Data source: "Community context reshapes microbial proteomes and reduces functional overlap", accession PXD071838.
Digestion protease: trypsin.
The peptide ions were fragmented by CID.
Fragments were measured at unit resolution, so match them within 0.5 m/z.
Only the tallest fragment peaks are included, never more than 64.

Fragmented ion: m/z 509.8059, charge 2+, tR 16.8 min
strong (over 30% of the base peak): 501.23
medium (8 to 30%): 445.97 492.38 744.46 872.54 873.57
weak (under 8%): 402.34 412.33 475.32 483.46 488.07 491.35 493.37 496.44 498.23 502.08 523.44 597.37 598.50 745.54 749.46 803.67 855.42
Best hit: RLPETFKK
Probability: 0.98
PTMs: none
Monoisotopic mass: 1017.5971 Da
Precursor mass error: +0.1 ppm
Intensity explained: 76%
Bond coverage: 4 of 7
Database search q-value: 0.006
Protein: Formate acetyltransferase (SAMN02745229_02783, A0A1M5ZWD1)
Protein's organism: Butyrivibrio fibrisolvens
Neutral mass: 1017.597 Da
Order taken from the database: R1-E4
Peak labels: b4 at 496.44; prec-H2O++ at 501.23; y4 at 523.44; b5 at 597.37; b6 at 744.46; b6 isotope at 745.54; b7 at 872.54; b7 isotope at 873.57